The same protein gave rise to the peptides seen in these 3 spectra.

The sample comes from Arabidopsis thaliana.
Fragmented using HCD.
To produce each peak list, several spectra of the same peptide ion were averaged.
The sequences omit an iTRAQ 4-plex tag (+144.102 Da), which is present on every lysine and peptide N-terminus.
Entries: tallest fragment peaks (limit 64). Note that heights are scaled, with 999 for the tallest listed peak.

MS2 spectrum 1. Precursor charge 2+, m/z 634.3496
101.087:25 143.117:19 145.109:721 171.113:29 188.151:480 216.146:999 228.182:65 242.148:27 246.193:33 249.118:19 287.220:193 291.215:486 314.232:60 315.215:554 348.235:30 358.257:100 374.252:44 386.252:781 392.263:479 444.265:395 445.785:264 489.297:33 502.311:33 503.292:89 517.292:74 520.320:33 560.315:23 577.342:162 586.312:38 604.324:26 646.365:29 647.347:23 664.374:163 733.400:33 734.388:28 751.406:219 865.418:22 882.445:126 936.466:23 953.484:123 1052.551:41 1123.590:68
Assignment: AVAMSSGQTK (99%)
What each peak is: {"216.146": "b(1)", "386.252": "b(3)", "145.109": "intact tag", "315.215": "b(2)", "291.215": "y(1)", "188.151": "a(1)", "392.263": "y(2)", "751.406": "y(6)", "287.220": "a(2)", "664.374": "y(5)", "577.342": "y(4)", "882.445": "y(7)", "953.484": "y(8)", "358.257": "a(3)", "503.292": "y(3)-NH3", "517.292": "b(4)", "374.252": "y(2)-H2O", "1052.551": "y(9)", "586.312": "b(5)-H2O", "502.311": "y(3)-H2O", "520.320": "y(3)", "489.297": "a(4)", "733.400": "y(6)-H2O", "646.365": "y(5)-H2O", "171.113": "int(VA)", "604.324": "b(5)", "647.347": "y(5)-NH3", "560.315": "y(4)-NH3", "936.466": "y(8)-NH3", "865.418": "y(7)-NH3", "143.117": "int(VA-CO)"}

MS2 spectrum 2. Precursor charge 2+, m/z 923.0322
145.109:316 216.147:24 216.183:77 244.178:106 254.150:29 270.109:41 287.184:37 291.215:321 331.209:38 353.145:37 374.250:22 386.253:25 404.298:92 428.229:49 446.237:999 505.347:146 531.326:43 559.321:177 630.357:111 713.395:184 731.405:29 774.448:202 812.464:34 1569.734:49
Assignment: VSDIATVLQPGDTLK (99%)
What each peak is: {"446.237": "b(3)", "291.215": "y(1)", "145.109": "intact tag", "774.448": "y(6)", "713.395": "b(6)-H2O", "559.321": "b(4)", "505.347": "y(3)", "630.357": "b(5)", "244.178": "b(1)", "404.298": "y(2)", "216.183": "a(1)", "428.229": "b(3)-H2O", "531.326": "a(4)", "270.109": "int(PGD)", "331.209": "b(2)", "812.464": "b(7)-H2O", "731.405": "b(6)"}

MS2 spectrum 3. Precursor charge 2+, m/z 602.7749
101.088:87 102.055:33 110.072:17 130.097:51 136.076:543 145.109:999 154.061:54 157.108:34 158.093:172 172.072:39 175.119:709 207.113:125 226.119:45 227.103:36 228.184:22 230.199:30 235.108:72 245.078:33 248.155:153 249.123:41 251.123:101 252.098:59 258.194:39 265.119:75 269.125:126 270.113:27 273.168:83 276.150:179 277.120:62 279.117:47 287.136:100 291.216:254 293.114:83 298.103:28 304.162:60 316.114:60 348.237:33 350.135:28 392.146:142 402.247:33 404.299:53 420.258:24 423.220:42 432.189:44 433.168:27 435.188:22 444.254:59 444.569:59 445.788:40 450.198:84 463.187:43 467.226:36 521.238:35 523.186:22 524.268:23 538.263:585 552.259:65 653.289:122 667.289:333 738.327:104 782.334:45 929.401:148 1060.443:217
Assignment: MFEDAYER (99%)
What each peak is: {"145.109": "intact tag", "175.119": "y(1)", "538.263": "y(4)", "136.076": "imm. Y", "667.289": "b(4)", "276.150": "b(1)", "158.093": "y(1)-NH3", "248.155": "a(1)", "929.401": "y(7)", "392.146": "int(FED)", "207.113": "int(AY-CO)", "653.289": "y(5)", "738.327": "b(5)", "287.136": "y(2)-NH3", "450.198": "y(3)-NH3", "293.114": "int(YE)", "265.119": "int(YE-CO)", "235.108": "int(AY)", "552.259": "b(3)", "277.120": "int(FE)", "304.162": "y(2)", "316.114": "int(EDA)", "782.334": "y(6)", "463.187": "int(FEDA)", "423.220": "b(2)", "249.123": "int(FE-CO)", "467.226": "y(3)", "521.238": "y(4)-NH3", "157.108": "y(1)-H2O", "102.055": "imm. E", "245.078": "int(ED)", "298.103": "int(EDA-H2O)", "350.135": "int(DAY)", "524.268": "a(3)"}

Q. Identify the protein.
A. Small ribosomal subunit protein bS1c (RPS1, Q93VC7).

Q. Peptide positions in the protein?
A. AVAMSSGQTK (45-54), MFEDAYER (62-69), VSDIATVLQPGDTLK (300-314).

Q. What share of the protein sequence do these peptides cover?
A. Out of 416 residues, 33; that is 8%.